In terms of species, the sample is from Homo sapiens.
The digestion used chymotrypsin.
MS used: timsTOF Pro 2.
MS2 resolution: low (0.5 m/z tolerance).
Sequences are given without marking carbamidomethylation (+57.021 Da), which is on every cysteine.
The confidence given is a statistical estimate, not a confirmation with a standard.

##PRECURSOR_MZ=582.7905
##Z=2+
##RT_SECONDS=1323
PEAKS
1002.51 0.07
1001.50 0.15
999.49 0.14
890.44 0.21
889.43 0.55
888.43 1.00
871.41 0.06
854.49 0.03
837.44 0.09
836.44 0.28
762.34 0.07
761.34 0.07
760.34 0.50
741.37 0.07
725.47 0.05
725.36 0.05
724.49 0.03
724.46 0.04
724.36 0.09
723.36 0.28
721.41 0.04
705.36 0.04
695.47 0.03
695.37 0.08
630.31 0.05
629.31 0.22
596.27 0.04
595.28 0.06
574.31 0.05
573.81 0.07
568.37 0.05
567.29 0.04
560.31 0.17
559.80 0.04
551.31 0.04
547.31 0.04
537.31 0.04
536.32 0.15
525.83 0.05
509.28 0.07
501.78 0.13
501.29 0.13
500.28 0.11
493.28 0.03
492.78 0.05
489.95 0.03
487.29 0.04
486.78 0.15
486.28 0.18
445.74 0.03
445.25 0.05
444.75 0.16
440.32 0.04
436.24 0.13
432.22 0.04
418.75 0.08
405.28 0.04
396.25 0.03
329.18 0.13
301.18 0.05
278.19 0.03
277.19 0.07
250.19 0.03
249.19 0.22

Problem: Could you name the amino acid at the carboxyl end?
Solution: F, phenylalanine.

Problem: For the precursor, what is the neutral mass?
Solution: 1163.566 Da; that is (m/z − 1.00728) times 2.

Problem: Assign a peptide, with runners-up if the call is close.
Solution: {"YLKMKGDYF": "99%"}

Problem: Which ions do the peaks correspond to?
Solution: 249.19 = a2 | 277.19 = b2 | 329.18 = y2 | 405.28 = b3 | 418.75 = b7²⁺ | 444.75 = y7²⁺ | 500.28 = b8²⁺ | 501.29 = y4 or y8²⁺ | 536.32 = b4 | 537.31 = b4 iso1 | 573.81 = precursor-H2O²⁺ | 629.31 = y5 | 630.31 = y5 iso1 | 721.41 = b6 | 760.34 = y6 | 761.34 = y6 iso1 | 836.44 = b7 | 837.44 = b7 iso1 | 871.41 = y7-NH3 | 888.43 = y7 | 889.43 = y7 iso1 | 999.49 = b8 | 1001.50 = y8 | 1002.51 = y8 iso1

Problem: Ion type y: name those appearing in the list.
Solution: y2, y5, y6, y7 and y8.

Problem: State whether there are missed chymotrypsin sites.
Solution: 3, C-terminal to Y1, L2 and Y8.

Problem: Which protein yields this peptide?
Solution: 14-3-3 protein beta/alpha (YWHAB, P31946), residues 120 to 128; it is shared, with other genes numbering 1.